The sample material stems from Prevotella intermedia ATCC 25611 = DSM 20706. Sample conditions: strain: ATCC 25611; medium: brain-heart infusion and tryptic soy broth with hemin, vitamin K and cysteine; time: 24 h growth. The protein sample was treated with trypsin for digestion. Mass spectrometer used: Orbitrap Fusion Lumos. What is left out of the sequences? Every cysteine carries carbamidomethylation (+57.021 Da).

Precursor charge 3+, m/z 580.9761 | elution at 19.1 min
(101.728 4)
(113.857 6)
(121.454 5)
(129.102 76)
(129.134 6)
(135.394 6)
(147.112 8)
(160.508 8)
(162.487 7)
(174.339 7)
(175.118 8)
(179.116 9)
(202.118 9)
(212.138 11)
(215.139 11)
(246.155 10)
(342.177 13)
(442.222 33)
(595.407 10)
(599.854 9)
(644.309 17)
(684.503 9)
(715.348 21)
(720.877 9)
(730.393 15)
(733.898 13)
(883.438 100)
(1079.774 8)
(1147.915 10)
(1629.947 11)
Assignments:
m/z 175.118: y1
m/z 212.138: b2-CH4SO
m/z 342.177: internal LNN
m/z 442.222: y9 2+
m/z 644.309: y6
m/z 715.348: y7
m/z 730.393: b6
m/z 883.438: y9
Putative IDs:
1. M(+15.99)KLNNLKPAAGSTHSR - 90%
Calculated mass: 1739.9101 Da
Error: -2.1 ppm
Cleavages seen: 5 of 15
Protein match: Large ribosomal subunit protein uL15 (rplO, A0A2M8M884)
Residues: 1-16
Species: Prevotella intermedia